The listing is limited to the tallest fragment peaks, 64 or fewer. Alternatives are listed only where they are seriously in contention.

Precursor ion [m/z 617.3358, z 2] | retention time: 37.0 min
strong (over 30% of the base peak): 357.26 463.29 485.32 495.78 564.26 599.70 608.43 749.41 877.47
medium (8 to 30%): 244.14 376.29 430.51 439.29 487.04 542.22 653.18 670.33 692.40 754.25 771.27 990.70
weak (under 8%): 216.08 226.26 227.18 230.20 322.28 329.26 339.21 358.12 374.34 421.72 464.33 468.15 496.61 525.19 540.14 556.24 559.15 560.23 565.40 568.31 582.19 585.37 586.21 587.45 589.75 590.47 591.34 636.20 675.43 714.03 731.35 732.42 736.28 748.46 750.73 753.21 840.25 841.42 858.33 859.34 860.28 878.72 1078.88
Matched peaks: 376.29 y1 | 463.29 y2 | 564.26 y3 | 692.40 y4 | 749.41 y5 | 877.47 y6 | 439.29 y6^2+ | 990.70 y7 | 495.78 y7^2+ | 244.14 b2 | 357.26 b3 | 485.32 b4 | 542.22 b5 | 670.33 b6 | 771.27 b7 | 858.33 b8 | 675.43 y4-NH3 | 731.35 y5-H2O | 430.51 y6-H2O^2+ | 487.04 y7-H2O^2+ | 339.21 b3-H2O | 468.15 b4-NH3 | 525.19 b5-NH3 | 653.18 b6-NH3 | 754.25 b7-NH3 | 841.42 b8-NH3 | 216.08 a2 | 329.26 a3 | 608.43 p-H2O^2+ | 358.12 b3 iso1 | 464.33 y2 iso1 | 565.40 y3 iso1 | 859.34 b8 iso1
Suggested sequence: NELQGQTSK[TMT6plex]
ID confidence: 0.99
Could also be: -
Mods: a TMT 6/10/11-plex tag on K9
Elemental formula: C48[13C]4H89N14[15N]O19
Error: +0.5 ppm
Intensity explained: 84%
Cleavages seen: 7 of 8
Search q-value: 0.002
Organism: Paratrimastix pyriformis
Observed mass: 1232.657 Da
Residues whose order the peaks leave open: N1-E2

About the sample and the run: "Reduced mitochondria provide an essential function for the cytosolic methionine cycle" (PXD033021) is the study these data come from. The sample comes from Paratrimastix pyriformis. For digestion, trypsin was used. MS2 spectra: CID, acquired on Orbitrap Fusion. Fragment m/z values are accurate only to about 0.5.